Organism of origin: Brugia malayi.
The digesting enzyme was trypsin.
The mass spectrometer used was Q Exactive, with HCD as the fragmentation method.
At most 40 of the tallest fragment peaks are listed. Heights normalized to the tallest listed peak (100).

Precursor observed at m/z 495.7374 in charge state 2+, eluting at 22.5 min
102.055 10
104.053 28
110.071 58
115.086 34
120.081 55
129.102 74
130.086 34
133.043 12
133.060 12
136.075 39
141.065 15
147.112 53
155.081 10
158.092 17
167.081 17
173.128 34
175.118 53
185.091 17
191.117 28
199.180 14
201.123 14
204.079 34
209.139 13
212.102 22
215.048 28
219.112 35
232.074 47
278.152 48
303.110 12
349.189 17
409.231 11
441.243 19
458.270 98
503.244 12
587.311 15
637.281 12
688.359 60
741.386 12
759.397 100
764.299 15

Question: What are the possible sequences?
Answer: AC[Carbamidomethyl]ATEPSVR, probability 99%

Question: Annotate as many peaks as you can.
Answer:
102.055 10 E immonium
104.053 28 none
110.071 58 none
115.086 34 none
120.081 55 none
129.102 74 none
130.086 34 none
133.043 12 C(cam) immonium
133.060 12 none
136.075 39 none
141.065 15 none
147.112 53 none
155.081 10 none
158.092 17 y1-NH3
167.081 17 none
173.128 34 none
175.118 53 y1
185.091 17 none
191.117 28 none
199.180 14 none
201.123 14 none
204.079 34 a2
209.139 13 none
212.102 22 none
215.048 28 none
219.112 35 none
232.074 47 b2
278.152 48 none
303.110 12 b3
349.189 17 none
409.231 11 none
441.243 19 y4-NH3
458.270 98 y4
503.244 12 none
587.311 15 y5
637.281 12 none
688.359 60 y6
741.386 12 y7-H2O
759.397 100 y7
764.299 15 none

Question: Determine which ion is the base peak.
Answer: Peak at m/z 759.397, assigned y7: the last 7 residues (ATEPSVR), charge 1+.

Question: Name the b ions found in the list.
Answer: b2 and b3.

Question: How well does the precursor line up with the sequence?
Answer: Theoretical m/z = 495.7373, thus error = +0.2 ppm.

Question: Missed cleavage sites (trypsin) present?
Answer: There are none.